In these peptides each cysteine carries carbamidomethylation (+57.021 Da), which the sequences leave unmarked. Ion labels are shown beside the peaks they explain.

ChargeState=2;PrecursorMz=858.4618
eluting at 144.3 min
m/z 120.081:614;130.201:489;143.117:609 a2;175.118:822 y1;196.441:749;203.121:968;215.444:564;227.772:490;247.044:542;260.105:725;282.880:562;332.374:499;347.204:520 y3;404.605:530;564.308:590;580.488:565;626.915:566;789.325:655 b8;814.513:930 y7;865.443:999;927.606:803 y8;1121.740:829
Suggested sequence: GLGTDEDTILQLLTAR [strong, 90%]
Modifications: none; Chemical formula: C73H126N20O27; Theoretical neutral mass: 1714.9101 Da; Precursor error: -0.6 ppm; Matched intensity: 30%; Protein: Annexin (ANXA5, A0A671YT50); Protein positions: 32-47; Taxon: Sparus aurata; Observed mass: 1714.909 Da

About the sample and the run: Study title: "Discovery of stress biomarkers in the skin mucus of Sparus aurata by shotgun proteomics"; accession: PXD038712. This sample is of Sparus aurata origin. Recorded for this sample: material: skin mucus; treatment: hypoxia. Protease: trypsin. The mass spectrometer used for acquisition was Q Exactive.